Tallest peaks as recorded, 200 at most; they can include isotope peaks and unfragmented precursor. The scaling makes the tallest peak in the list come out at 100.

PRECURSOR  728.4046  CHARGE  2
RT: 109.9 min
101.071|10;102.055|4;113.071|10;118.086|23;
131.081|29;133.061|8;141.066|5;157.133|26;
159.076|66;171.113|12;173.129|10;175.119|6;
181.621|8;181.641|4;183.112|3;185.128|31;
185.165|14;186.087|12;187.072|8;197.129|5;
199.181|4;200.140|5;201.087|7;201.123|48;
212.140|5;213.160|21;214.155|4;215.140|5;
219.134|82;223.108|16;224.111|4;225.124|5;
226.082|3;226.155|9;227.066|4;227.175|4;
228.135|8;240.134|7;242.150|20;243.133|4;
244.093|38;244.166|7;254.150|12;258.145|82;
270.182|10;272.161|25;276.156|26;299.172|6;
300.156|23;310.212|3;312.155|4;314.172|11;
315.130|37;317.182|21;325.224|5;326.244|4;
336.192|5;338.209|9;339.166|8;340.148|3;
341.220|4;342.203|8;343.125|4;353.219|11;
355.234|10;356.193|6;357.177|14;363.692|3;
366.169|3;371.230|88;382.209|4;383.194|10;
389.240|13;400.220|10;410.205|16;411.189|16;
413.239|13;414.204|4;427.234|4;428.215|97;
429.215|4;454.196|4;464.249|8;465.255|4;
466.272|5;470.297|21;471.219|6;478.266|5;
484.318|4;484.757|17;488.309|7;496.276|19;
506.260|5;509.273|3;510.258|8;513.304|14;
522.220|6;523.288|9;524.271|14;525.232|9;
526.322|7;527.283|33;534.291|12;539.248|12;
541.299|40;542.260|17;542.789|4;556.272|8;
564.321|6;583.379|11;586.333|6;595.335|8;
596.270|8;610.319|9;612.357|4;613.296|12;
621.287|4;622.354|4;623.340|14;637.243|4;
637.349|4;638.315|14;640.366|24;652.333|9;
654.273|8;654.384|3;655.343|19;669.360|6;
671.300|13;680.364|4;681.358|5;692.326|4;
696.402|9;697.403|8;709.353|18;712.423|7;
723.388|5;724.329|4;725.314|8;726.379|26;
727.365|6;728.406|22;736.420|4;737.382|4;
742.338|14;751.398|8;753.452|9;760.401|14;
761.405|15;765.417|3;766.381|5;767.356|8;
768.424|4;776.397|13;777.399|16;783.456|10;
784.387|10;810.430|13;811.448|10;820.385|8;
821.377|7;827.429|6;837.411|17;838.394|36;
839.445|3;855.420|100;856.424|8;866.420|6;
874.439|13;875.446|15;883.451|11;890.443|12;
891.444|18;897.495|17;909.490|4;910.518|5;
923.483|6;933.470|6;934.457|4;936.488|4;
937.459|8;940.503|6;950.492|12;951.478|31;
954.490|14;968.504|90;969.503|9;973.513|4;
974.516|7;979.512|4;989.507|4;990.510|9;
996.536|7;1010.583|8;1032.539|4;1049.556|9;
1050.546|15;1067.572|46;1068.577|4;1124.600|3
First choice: LADQLNAEIVLGTV
Probability: 0.99
Formula: C64H110N16O22
Calculated monoisotopic mass: 1454.7981 Da
Error: -2.3 ppm
Matched intensity: 62%
Bonds covered: 12 of 13
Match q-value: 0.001
Order taken from the database: L1-A2
Ions assigned: 101.071 -> immonium Q, 102.055 -> immonium E, 118.086 -> y1, 131.081 -> int GT-CO, 141.066 -> int GT-H2O, 157.133 -> a2, 159.076 -> int GT, 171.113 -> int LG, 185.128 -> b2, 185.165 -> int IV-CO, 186.087 -> int NA, 187.072 -> int AD, 200.140 -> int LN-CO, 201.087 -> int AE, 201.123 -> y2-H2O, 213.160 -> int IV, 214.155 -> int QL-CO, 215.140 -> int EI-CO, 219.134 -> y2, 225.124 -> int EI-H2O, 228.135 -> int LN, 242.150 -> int QL, 243.133 -> int EI, 244.093 -> int DQ, 258.145 -> y3-H2O, 270.182 -> int VLG, 272.161 -> a3, 276.156 -> y3, 299.172 -> int LNA, 300.156 -> b3, 314.172 -> int AEI, 315.130 -> int ADQ, 326.244 -> int IVL, 342.203 -> int EIV, 356.193 -> int QLN, 357.177 -> int DQL, 371.230 -> y4-H2O, 389.240 -> y4, 400.220 -> a4, 410.205 -> b4-H2O, 411.189 -> b4-NH3, 413.239 -> int AEIV, 428.215 -> b4, 429.215 -> b4 13C, 470.297 -> y5-H2O, 471.219 -> int DQLN, 488.309 -> y5, 513.304 -> a5, 523.288 -> b5-H2O, 524.271 -> b5-NH3, 541.299 -> b5, 583.379 -> y6-H2O, 638.315 -> b6-NH3, 655.343 -> b6, 709.353 -> b7-NH3, 712.423 -> y7-H2O, 726.379 -> b7, 728.406 -> precursor^2+, 783.456 -> y8-H2O, 827.429 -> a8, 837.411 -> b8-H2O, 838.394 -> b8-NH3, 855.420 -> b8, 856.424 -> b8 13C, 950.492 -> b9-H2O, 951.478 -> b9-NH3, 968.504 -> b9, 969.503 -> b9 13C, 1010.583 -> y10-H2O, 1049.556 -> b10-H2O, 1050.546 -> b10-NH3, 1067.572 -> b10, 1068.577 -> b10 13C

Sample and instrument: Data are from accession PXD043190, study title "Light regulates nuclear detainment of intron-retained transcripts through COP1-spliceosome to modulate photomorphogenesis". The sample was prepared from Arabidopsis thaliana. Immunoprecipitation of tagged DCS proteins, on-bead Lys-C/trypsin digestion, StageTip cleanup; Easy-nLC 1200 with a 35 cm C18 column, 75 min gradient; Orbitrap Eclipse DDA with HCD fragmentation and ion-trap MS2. Experimental condition: genotype: DCS3 overexpression (HA tag); treatment: immunoprecipitation bait DCS3 (HA tag). The protease here was trypsin. The technique used to fragment the peptides was HCD.